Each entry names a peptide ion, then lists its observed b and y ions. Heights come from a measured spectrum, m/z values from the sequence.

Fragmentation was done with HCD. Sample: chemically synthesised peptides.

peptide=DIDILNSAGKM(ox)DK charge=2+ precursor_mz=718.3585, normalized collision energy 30
147.1128 9 y(1)
229.1183 33 b(2)
262.1397 5 y(2)
344.1452 100 b(3)
409.1751 8 y(3)
433.7055 2 y(8)^2
457.2293 44 b(4)
490.2475 9 y(9)^2
537.2701 2 y(4)
546.7896 19 y(10)^2
570.3134 10 b(5)
594.2916 13 y(5)
604.3030 29 y(11)^2
660.8450 4 y(12)^2
665.3287 13 y(6)
752.3607 23 y(7)
866.4036 48 y(8)
979.4877 49 y(9)
1092.5718 8 y(10)
1207.5988 18 y(11)
1289.6042 2 b(12)

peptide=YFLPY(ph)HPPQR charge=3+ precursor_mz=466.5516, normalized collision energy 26
175.1190 2 y(1)
249.1452 2 y(4)^2
311.1390 21 b(2)
317.6746 2 y(5)^2
400.2303 3 y(3)
439.1895 3 y(6)^2
487.7158 100 y(7)^2
497.2831 23 y(4)
544.2579 66 y(8)^2
617.7921 6 y(9)^2
634.3420 5 y(5)
877.3716 3 y(6)
974.4244 6 y(7)

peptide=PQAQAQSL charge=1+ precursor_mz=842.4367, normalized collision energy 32
132.1019 3 y(1)
219.1339 4 y(2)
226.1186 100 b(2)
297.1557 75 b(3)
347.1925 9 y(3)
418.2296 5 y(4)
425.2143 90 b(4)
496.2514 55 b(5)
546.2882 5 y(5)
617.3253 8 y(6)
624.3100 30 b(6)
711.3420 10 b(7)
745.3839 3 y(7)

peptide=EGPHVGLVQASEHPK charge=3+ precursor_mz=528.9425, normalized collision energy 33
147.1128 9 y(1)
187.0713 2 b(2)
244.1656 47 y(2)
299.1532 7 y(5)^2
334.6718 7 y(6)^2
345.6821 6 b(7)^2
381.2245 35 y(3)
395.2163 7 b(8)^2
398.7010 6 y(7)^2
421.1830 7 b(4)
448.2352 4 y(8)^2
459.2456 6 b(9)^2
494.7642 1 b(10)^2
510.2671 9 y(4)
520.2514 15 b(5)
577.2729 16 b(6)
597.2991 56 y(5)
651.3517 2 y(12)^2
668.3362 94 y(6)
690.3569 100 b(7)
728.3888 1 y(14)^2
789.4254 46 b(8)
796.3948 34 y(7)
895.4632 2 y(8)
917.4839 5 b(9)
1204.5957 2 b(12)

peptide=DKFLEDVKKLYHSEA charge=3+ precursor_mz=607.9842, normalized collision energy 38
244.1292 82 b(2)
306.1296 25 y(3)
391.1976 77 b(3)
424.2191 10 y(7)^2
443.1885 100 y(4)
488.2665 26 y(8)^2
504.2816 21 b(4)
537.8007 26 y(9)^2
595.3142 18 y(10)^2
606.2518 28 y(5)
633.3243 30 b(5)
659.8355 23 y(11)^2
716.3776 38 y(12)^2
719.3359 36 y(6)
748.3512 15 b(6)
789.9117 52 y(13)^2
802.4276 26 b(13)^2
847.4196 74 b(7)
975.5146 36 b(8)
1189.6212 11 y(10)
1318.6637 15 y(11)

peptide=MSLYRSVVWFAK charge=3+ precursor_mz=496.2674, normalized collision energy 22
147.1128 1 y(1)
219.0798 9 b(2)
325.6867 1 y(5)^2
365.2183 1 y(3)
419.2180 2 b(7)^2
496.7874 2 y(8)^2
551.2977 4 y(4)
578.3191 12 y(9)^2
634.8611 41 y(10)^2
650.3661 5 y(5)
678.3771 100 y(11)^2
837.4287 1 b(7)

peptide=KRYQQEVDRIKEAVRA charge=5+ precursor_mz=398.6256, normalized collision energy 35
173.1159 2 y(3)^2
208.6344 5 y(4)^2
224.6370 15 b(3)^2
225.1379 4 y(6)^3
246.1561 54 y(2)
285.2033 3 b(2)
288.6663 18 b(4)^2
314.8663 8 y(8)^3
337.2032 12 y(6)^2
345.2245 97 y(3)
352.6956 3 b(5)^2
353.2086 5 y(9)^3
386.2314 4 y(10)^3
393.7452 1 y(7)^2
401.8792 10 b(9)^3
416.2616 100 y(4)
429.2456 2 y(11)^3
439.5739 4 b(10)^3
448.2667 6 b(3)
466.7511 1 b(7)^2
471.7958 15 y(8)^2
524.2645 2 b(8)^2
525.2864 2 b(12)^3
529.3093 36 y(9)^2
545.3042 34 y(5)
576.3253 6 b(4)
578.8435 21 y(10)^2
602.3151 2 b(9)^2
643.3647 10 y(11)^2
658.8571 5 b(10)^2
673.3992 4 y(6)
707.3940 4 y(12)^2
722.9046 1 b(11)^2
786.4832 1 y(7)